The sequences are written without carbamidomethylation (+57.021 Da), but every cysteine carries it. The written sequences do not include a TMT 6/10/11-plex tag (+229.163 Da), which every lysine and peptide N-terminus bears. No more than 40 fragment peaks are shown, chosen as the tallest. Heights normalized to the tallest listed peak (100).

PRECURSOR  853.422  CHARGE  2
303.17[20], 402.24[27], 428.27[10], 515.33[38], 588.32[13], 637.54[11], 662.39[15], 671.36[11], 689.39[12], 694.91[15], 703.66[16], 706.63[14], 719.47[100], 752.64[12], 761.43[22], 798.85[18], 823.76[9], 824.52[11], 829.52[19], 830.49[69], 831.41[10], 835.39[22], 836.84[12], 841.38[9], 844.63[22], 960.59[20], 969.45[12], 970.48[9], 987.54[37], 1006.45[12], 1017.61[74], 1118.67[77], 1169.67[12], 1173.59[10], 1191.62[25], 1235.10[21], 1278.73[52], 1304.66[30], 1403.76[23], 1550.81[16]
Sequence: DLGGFDEDAEPRR
Assignment confidence: 80%
Precursor neutral mass: 1704.829 Da
Peak assignments:
mz,ion
719.47,b(5)
1278.73,b(10)
515.33,b(3)
987.54,y(8)
1191.62,y(10)
844.63,parent-H2O²⁺
969.45,y(8)-H2O
428.27,y(3)
1173.59,y(10)-H2O

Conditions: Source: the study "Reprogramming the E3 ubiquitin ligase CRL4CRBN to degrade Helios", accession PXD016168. Source organism: Homo sapiens. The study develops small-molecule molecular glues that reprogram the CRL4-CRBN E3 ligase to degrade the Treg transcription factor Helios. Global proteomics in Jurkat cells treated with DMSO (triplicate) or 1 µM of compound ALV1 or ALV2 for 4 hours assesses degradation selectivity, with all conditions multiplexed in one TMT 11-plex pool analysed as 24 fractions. Recorded for this sample: run type: fraction series; strain: Jurkat; material: cells; health: T-cell acute lymphoblastic leukemia cell line; time: 4 hours; tmt channels: vehicle (DMSO) x3, ALV1 1 µM, ALV2 1 µM; fraction: 10. Proteolysis was carried out with trypsin. Spectra from Orbitrap Fusion Lumos, fragmentation method CID. Fragment tolerance: 0.5 m/z.